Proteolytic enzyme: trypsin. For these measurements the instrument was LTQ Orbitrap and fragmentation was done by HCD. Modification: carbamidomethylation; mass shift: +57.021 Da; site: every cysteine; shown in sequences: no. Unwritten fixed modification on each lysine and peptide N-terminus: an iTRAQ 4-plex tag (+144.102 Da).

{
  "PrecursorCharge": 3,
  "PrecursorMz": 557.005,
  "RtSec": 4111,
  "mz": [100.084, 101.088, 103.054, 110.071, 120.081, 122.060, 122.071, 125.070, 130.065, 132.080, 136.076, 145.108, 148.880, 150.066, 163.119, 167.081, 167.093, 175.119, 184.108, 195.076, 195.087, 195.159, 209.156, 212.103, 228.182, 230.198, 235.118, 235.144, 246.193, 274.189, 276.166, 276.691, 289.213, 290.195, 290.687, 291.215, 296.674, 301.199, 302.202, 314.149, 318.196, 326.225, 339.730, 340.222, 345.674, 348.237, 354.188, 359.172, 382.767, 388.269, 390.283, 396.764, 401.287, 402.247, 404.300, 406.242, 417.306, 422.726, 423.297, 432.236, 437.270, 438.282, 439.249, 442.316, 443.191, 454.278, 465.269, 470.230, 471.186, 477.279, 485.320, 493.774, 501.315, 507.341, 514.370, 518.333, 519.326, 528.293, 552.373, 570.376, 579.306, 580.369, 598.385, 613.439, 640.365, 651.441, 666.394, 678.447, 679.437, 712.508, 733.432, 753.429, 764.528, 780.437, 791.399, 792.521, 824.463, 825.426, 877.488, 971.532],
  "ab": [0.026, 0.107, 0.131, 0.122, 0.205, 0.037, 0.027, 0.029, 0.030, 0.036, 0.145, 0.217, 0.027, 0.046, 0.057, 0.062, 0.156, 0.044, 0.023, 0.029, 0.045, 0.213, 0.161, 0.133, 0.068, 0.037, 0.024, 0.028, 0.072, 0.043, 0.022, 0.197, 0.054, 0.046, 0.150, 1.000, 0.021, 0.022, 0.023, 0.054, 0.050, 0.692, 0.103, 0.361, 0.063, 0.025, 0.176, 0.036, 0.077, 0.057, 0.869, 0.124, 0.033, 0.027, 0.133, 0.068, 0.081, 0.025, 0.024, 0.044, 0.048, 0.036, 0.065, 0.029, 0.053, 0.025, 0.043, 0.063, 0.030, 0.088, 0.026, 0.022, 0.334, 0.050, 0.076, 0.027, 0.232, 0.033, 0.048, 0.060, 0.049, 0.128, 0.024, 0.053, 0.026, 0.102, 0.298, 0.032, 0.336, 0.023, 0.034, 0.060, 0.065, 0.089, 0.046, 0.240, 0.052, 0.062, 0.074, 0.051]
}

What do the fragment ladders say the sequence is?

Neutral precursor mass: 1667.993 Da, from m/z 557.005 at charge 3+.

Beginning at water plus a proton (19.018), read the y ions from the C-terminus:
y1 291.215: +272.197 = K(+144.10)
y2 390.283: +99.068 = V
y3 519.326: +129.043 = E
y4 666.394: +147.068 = F
y5 780.437: +114.043 = N
y6 877.488: +97.051 = P
What is left from the last y ion to MH+: 791.51 = a gap, left open

We read the b series from the N-terminus, starting from a proton (1.007):
b1 417.306: +416.299 = K(+144.10) with the terminal +144.10
b2 580.369: +163.063 = Y
b3 679.437: +99.068 = V
b4 792.521: +113.084 = L/I

The matching sequence is KYVLPNFEVK, which has a calculated mass of 1667.998 Da. Note that the steps do not separate L from I.

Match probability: 99%
Peaks accounted for:
291.215: y1
390.283: y2
519.326: y3
666.394: y4
780.437: y5
877.488: y6
439.249: y6(2+)
417.306: b1
209.156: b1(2+)
580.369: b2
290.687: b2(2+)
679.437: b3
340.222: b3(2+)
792.521: b4
396.764: b4(2+)
640.365: b8(2+)
274.189: y1-17
501.315: y3-18
552.373: a2
651.441: a3
764.528: a4
184.108: int(PN-28)
212.103: int(PN)
359.172: int(PNF)
120.081: F immonium
136.076: Y immonium
145.108: tag ion